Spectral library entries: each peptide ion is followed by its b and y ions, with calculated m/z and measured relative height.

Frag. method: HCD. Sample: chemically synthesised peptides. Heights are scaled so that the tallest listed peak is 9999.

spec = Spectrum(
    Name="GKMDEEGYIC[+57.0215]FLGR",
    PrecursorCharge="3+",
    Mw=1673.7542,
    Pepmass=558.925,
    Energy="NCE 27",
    Mz=np.array([175.119,186.124,232.140,246.650,326.665,345.224,383.207,432.191,455.684,492.293,512.226,561.234,652.324,690.276,747.298,765.408,910.361,928.471,985.492,1023.445,1183.476]),
    abundance=np.array([200,400,1400,200,1600,1899,1100,200,300,4399,100,300,9999,400,1500,2099,4599,100,200,1100,200]),
    annotation=["y1","b2","y2","y4^2+","y5^2+","y3","y6^2+","b4","b8^2+","y4","b9^2+","b5","y5","b6","b7","y6","b8","y7","y8","b9","b10"]
)

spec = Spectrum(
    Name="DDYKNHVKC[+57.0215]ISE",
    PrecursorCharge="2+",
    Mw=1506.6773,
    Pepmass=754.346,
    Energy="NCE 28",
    Mz=np.array([148.060,231.061,235.092,348.177,394.124,500.746,508.207,557.787,580.761,636.302,637.303,639.319,680.819,696.832,735.371,773.321,872.390,986.472,1000.485,1114.567,1160.515,1273.599]),
    abundance=np.array([800,500,2900,700,600,600,1600,1200,3798,4199,9999,6098,5600,6699,1300,1800,4499,1899,1500,600,300,400]),
    annotation=["y1","b2","y2","y3","b3","b8^2+","y4","y9^2+","b9^2+","y5","b10^2+","y10^2+","b11^2+","y11^2+","y6","b6","b7","y8","b8","y9","b9","b10"]
)

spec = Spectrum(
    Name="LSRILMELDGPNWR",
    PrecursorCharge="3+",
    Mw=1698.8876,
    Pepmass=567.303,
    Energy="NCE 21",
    Mz=np.array([175.119,201.123,286.651,292.200,315.161,357.224,357.720,361.198,372.675,422.241,429.217,470.309,475.241,478.784,536.297,559.258,564.808,572.294,583.393,629.315,714.433,744.342,750.393,843.476,857.426,956.560,986.469,1071.587,1128.608]),
    abundance=np.array([200,400,1800,300,2500,200,500,200,1600,4099,1500,400,500,2300,3899,400,1100,4099,2300,6498,2099,9999,200,8100,1899,1500,800,1200,700]),
    annotation=["y1","b2","y4^2+","b5^2+","y5^2+","b3","b6^2+","y2","y6^2+","b7^2+","y7^2+","b4","y3","b8^2+","b9^2+","y9^2+","b10^2+","y4","b5","y5","b6","y6","y12^2+","b7","y7","b8","y8","b9","b10"]
)